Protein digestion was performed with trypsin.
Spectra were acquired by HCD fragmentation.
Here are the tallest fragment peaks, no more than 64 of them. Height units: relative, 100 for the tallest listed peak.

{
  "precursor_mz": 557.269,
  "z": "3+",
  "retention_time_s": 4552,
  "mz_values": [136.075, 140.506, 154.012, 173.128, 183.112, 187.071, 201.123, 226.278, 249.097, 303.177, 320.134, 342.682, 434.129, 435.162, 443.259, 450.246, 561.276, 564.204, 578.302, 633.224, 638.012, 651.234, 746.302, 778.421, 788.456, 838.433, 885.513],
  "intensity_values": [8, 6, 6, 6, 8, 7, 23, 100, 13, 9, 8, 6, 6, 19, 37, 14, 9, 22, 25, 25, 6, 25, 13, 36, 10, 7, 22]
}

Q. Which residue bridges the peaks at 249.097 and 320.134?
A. For a gap of 71.037, the match is alanine (A), with residue mass 71.037.

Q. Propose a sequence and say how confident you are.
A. (-17.03)-QHADESLQSLQFGAR (prob. 99%)

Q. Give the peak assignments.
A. int. SL-CO 173.13, int. SL-H2O 183.11, int. AD 187.07, int. SL 201.12, b2 249.10, y3 303.18, b3 320.13, b4 435.16, y4 450.25, y5-NH3 561.28, b5 564.20, y5 578.30, b6-H2O 633.22, b6 651.23, b7-H2O 746.30, y7 778.42

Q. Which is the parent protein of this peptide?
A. Kinesin motor domain-containing protein (CHLRE_13g588600v5, A0A2K3D0X3, Chlamydomonas reinhardtii), residues 340 to 354.

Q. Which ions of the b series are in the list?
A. b2, b3, b4, b5 and b6.